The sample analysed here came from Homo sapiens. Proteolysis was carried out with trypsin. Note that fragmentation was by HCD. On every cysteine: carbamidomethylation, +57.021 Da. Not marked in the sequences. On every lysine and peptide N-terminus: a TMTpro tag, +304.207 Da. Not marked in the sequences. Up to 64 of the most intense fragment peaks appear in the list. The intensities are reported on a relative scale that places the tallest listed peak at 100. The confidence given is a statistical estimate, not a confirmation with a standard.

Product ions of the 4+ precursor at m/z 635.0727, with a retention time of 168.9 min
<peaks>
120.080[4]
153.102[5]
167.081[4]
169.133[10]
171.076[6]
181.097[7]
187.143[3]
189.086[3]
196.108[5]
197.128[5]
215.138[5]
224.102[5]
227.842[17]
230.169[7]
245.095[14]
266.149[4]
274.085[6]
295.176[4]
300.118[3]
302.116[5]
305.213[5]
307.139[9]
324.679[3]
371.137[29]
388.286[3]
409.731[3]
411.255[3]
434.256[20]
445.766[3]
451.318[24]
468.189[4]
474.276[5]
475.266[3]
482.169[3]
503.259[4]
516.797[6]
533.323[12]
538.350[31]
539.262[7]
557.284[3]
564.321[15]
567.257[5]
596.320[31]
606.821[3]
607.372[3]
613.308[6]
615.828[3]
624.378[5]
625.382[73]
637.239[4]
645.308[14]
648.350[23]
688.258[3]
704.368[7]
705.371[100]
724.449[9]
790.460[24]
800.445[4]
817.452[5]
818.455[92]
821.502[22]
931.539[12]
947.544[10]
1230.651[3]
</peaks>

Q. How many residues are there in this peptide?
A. Number of residues: 18.

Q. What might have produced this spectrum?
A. {"EVDGLLTSEPM[Oxidation]GS[Phospho]PVSSK": "99%"}

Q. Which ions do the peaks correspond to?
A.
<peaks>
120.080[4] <n/a>
153.102[5] <n/a>
167.081[4] <n/a>
169.133[10] <int. PV-CO>
171.076[6] <int. TS-H2O>
181.097[7] <n/a>
187.143[3] <int. LT-CO>
189.086[3] <int. TS>
196.108[5] <n/a>
197.128[5] <int. PV>
215.138[5] <int. LT>
224.102[5] <n/a>
227.842[17] <n/a>
230.169[7] <n/a>
245.095[14] <int. PM[Oxidation]>
266.149[4] <n/a>
274.085[6] <n/a>
295.176[4] <n/a>
300.118[3] <n/a>
302.116[5] <int. PM[Oxidation]G>
305.213[5] <cleaved tag>
307.139[9] <n/a>
324.679[3] <n/a>
371.137[29] <n/a>
388.286[3] <n/a>
409.731[3] <n/a>
411.255[3] <y5^2>
434.256[20] <b1>
445.766[3] <y6-H3PO4^2>
451.318[24] <y1>
468.189[4] <n/a>
474.276[5] <y7-H3PO4^2>
475.266[3] <n/a>
482.169[3] <n/a>
503.259[4] <n/a>
516.797[6] <n/a>
533.323[12] <b2>
538.350[31] <y2>
539.262[7] <n/a>
557.284[3] <n/a>
564.321[15] <n/a>
567.257[5] <n/a>
596.320[31] <y9-H3PO4^2>
606.821[3] <n/a>
607.372[3] <y3-H2O>
613.308[6] <y9-CH4SO^2>
615.828[3] <n/a>
624.378[5] <n/a>
625.382[73] <y3>
637.239[4] <n/a>
645.308[14] <y9^2>
648.350[23] <b3>
688.258[3] <n/a>
704.368[7] <n/a>
705.371[100] <b4>
724.449[9] <y4>
790.460[24] <a5>
800.445[4] <b5-H2O>
817.452[5] <n/a>
818.455[92] <b5>
821.502[22] <y5>
931.539[12] <b6>
947.544[10] <y7-H3PO4>
1230.651[3] <b9-H2O>
</peaks>

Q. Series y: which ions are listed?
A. y1, y2, y3, y4, y5 and y9.